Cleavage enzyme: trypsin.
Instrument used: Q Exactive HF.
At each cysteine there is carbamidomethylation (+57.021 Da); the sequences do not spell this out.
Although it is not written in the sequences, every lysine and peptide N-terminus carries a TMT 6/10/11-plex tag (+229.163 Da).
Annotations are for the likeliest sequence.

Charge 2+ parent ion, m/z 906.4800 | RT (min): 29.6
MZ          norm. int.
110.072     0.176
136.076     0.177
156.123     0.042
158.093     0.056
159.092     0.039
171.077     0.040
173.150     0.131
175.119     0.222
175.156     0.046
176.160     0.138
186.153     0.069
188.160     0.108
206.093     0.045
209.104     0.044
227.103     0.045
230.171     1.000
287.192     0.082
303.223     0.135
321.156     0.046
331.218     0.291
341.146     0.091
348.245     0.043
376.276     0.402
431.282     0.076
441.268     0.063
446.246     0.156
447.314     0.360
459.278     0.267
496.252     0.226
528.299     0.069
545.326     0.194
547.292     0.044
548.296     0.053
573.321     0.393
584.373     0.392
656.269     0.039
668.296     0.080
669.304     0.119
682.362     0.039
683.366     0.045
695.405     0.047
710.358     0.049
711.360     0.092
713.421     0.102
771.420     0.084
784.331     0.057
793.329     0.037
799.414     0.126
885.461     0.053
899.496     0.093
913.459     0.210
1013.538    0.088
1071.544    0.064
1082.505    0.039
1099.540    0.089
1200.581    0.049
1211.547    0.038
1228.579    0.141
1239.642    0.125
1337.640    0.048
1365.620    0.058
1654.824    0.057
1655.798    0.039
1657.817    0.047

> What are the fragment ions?
110.072 is imm. H | 159.092 is imm. W | 209.104 is int HA | 227.103 is int PE | 230.171 is whole tag | 303.223 is a1 | 331.218 is b1 | 341.146 is int NPE | 376.276 is y1 | 431.282 is a2 | 441.268 is b2-H2O | 447.314 is y2 | 459.278 is b2 | 545.326 is a3 | 573.321 is b3 | 584.373 is y3 | 656.269 is int PENWE | 695.405 is y4-H2O | 713.421 is y4 | 771.420 is a5 | 793.329 is int PENWEH | 799.414 is b5 | 885.461 is a6 | 899.496 is y5 | 913.459 is b6 | 1013.538 is y6 | 1071.544 is a7 | 1082.505 is b7-NH3 | 1099.540 is b7 | 1200.581 is a8 | 1211.547 is b8-NH3 | 1228.579 is b8 | 1239.642 is y8

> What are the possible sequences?
TQNPENWEHAK - 99%

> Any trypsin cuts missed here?
No.

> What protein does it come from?
Dystrophin (Dmd, P11531), residues 2132 to 2142.

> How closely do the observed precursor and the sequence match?
The error is +4.8 ppm, given a calculated m/z of 906.4757.

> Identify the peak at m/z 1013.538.
m/z 1013.538 corresponds to y6, i.e. the last 6 residues (NWEHAK), charge 1+.